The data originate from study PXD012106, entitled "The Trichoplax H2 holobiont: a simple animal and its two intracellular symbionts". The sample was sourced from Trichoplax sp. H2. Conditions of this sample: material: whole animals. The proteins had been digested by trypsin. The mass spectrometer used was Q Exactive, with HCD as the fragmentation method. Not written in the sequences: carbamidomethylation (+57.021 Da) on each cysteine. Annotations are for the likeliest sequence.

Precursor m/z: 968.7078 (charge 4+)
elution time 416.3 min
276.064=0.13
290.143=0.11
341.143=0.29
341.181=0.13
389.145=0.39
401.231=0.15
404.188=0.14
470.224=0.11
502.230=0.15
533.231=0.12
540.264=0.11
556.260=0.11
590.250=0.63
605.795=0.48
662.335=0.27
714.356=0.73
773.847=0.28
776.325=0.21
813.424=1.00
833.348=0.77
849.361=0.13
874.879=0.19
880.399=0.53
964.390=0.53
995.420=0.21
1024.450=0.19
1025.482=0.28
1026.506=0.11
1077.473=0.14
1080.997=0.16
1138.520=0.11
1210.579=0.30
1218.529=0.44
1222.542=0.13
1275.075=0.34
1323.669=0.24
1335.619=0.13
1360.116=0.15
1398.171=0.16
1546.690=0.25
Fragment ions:
ion	m/z
internal-CD	276.064
y2	290.143
internal-PDQ	341.143
internal-PDK	341.181
internal-LCD	389.145
b3	401.231
y3	404.188
internal-PDKE	470.224
internal-LLCD	502.230
y4	533.231
y5	590.250
b11²⁺	605.795
b12²⁺	662.335
b6	714.356
y13²⁺	773.847
y6	776.325
b7	813.424
y7	833.348
y15²⁺	874.879
y8	964.390
y17²⁺	1024.450
y9	1077.473
y18²⁺	1080.997
y19²⁺	1138.520
b11	1210.579
y20²⁺	1218.529
y21²⁺	1275.075
b12	1323.669
y23²⁺	1360.116
b24²⁺	1398.171
y13	1546.690
Proposed peptide: IMRPTDVPDQGLLCDLLWSDPDKEIMGWGENDR, 99%
Precursor error: +0.1 ppm
Intensity explained: 84%
Bonds covered: 20 of 32
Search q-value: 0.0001